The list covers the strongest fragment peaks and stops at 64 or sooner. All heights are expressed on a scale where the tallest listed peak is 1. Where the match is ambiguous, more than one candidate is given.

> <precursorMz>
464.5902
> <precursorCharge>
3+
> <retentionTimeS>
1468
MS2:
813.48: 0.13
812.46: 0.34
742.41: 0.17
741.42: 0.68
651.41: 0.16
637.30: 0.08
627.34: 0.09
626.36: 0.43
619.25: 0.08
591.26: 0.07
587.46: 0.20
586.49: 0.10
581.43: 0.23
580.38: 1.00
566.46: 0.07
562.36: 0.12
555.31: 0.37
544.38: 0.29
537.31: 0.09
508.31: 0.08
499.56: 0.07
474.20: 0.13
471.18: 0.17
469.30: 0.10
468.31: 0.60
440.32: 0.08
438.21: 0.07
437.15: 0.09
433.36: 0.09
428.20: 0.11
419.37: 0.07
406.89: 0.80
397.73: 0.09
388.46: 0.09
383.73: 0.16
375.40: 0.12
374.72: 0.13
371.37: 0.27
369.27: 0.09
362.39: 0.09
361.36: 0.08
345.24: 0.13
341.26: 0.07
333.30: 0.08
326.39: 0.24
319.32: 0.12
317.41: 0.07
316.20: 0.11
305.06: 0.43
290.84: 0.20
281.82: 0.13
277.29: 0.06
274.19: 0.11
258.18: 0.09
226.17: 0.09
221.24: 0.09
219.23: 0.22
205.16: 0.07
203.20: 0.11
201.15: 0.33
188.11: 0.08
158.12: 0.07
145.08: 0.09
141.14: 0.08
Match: (+304.21)-YSADAEK(+304.21), probability 99%
PTMs: an iTRAQ 8-plex tag on the N-terminus and an iTRAQ 8-plex tag on K7 | Intensity explained: 61% | Backbone bonds with an ion: 6 of 6 | Observed mass: 1390.749 Da | Order taken from the database: none
Peaks accounted for: 580.38 is y2, 406.89 is b5 2+, 741.42 is b4, 468.31 is b1, 626.36 is b3, 555.31 is b2, 812.46 is b5, 371.37 is b4 2+, 326.39 is y3 2+, 581.43 is y2 iso1, 290.84 is y2 2+, 742.41 is b4 iso1, 471.18 is b6 2+, 651.41 is y3, 383.73 is y4 2+, 813.48 is b5 iso1, 562.36 is y2-H2O, 469.30 is b1 iso1, 397.73 is b5-H2O 2+, 362.39 is b4-H2O 2+, 537.31 is b2-H2O, 433.36 is y1-H2O, 627.34 is b3 iso1, 226.17 is y1 2+, 440.32 is a1, 419.37 is y5 2+

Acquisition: Sampled organism(s): Rattus rattus. Sample details: material: INS-1E insulinoma cells; strain: INS-1E. Protease: trypsin. Precursors were fragmented using CID; instrument: LTQ Orbitrap Velos. The fragment scans are low resolution (about ±0.5 m/z).